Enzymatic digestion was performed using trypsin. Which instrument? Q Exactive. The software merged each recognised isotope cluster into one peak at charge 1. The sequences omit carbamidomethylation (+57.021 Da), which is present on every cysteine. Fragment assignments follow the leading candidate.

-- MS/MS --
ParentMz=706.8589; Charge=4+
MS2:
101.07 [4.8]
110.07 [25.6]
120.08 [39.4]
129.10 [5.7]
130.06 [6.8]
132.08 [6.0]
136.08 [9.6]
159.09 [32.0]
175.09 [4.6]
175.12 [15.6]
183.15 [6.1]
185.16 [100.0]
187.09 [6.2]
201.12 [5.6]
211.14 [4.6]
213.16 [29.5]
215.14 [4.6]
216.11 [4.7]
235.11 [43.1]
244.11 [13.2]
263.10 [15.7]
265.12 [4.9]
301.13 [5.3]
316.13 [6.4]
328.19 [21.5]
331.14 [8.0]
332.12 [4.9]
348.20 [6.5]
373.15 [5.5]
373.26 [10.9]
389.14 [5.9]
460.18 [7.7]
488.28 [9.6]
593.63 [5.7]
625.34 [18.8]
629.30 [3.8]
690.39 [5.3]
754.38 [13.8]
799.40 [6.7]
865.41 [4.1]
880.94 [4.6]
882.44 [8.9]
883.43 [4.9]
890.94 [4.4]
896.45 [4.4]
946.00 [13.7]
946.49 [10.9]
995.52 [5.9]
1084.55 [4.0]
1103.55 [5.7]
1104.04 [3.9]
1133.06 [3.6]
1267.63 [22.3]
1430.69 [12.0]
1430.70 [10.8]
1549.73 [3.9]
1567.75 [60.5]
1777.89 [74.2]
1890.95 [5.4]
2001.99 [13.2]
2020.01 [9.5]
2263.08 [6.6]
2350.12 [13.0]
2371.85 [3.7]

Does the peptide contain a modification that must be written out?
No reportable modification.

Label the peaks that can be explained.
175.12 [y1 +R], 373.26 [y3 +VV], 488.28 [y4 +D], 625.34 [y5 +H], 754.38 [y6 +E], 882.44 [y7 +Q], 995.52 [y8 +I], 1267.63 [y11 +GSQ], 1430.70 [y12 +Y], 1567.75 [y13 +H], 1777.89 [y15 +PI], 1890.95 [y16 +L], 946.00 [y16++], 2020.01 [y17 +E], 1103.55 [y18++ +W], 2350.12 [y20 +SG], 213.16 [b2 +IV], 328.19 [b3 +D], 865.41 [y7-NH3], 1549.73 [y13-H2O], 880.94 [y15-NH3++], 2001.99 [y17-H2O], 185.16 [a2], 183.15 [int(LP-CO)], 211.14 [int(LP)], 216.11 [int(GW-CO)], 235.11 [int(FS)], 244.11 [int(GW)], 263.10 [int(DF)], 301.13 [int(HY)], 316.13 [int(WE)], 331.14 [int(SGW)], 348.20 [int(PIH)], 373.15 [int(GWE)], 460.18 [int(SGWE)], 101.07 [immonium Q], 110.07 [immonium H], 120.08 [immonium F], 136.08 [immonium Y], 159.09 [immonium W]

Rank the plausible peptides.
IVDFSGWELPIHYGSQIQEHDVVR (firm, 99%)

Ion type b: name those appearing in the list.
b2 and b3.

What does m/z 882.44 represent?
m/z 882.44 represents y7, namely the last 7 residues (QEHDVVR), charge 1+.

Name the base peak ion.
Ion: a2. m/z: 185.16. Corresponds to the first 2 residues (IV), charge 1+, minus CO.

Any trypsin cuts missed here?
No missed sites.